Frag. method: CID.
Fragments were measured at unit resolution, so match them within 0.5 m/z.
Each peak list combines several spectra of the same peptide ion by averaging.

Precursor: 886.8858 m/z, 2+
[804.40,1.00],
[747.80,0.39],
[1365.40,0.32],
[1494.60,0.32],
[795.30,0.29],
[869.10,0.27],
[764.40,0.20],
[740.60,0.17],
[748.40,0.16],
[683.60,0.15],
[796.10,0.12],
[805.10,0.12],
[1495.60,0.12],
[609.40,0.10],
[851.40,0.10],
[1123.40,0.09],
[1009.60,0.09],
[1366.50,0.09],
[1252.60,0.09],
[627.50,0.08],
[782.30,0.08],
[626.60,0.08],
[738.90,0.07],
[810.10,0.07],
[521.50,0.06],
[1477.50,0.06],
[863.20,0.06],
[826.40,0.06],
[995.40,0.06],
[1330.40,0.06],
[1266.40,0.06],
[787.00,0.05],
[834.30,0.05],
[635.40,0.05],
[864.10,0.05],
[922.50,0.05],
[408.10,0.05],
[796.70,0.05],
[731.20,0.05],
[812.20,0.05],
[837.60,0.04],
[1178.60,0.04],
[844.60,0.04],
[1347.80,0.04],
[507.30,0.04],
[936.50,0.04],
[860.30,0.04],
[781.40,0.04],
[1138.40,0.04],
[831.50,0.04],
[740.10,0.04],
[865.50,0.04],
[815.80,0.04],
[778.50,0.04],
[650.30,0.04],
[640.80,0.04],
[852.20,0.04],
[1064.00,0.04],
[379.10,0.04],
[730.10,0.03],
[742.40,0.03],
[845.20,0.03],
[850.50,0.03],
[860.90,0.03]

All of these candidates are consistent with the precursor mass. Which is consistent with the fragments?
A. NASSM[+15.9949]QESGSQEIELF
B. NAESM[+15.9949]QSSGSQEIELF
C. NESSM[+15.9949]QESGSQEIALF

A; NASSM[+15.9949]QESGSQEIELF.

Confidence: secure
Peak identities: y3 = 408.10, b5 = 507.30, y4 = 521.50, b6 = 635.40, y5 = 650.30, b7 = 764.40, y6 = 778.50, b8-NH3 = 834.30, b8 = 851.40, y7 = 865.50, y8 = 922.50, b10 = 995.40, y9 = 1009.60, b11 = 1123.40, b12 = 1252.60, b13 = 1365.40, b13+i = 1366.50, b14 = 1494.60, b14+i = 1495.60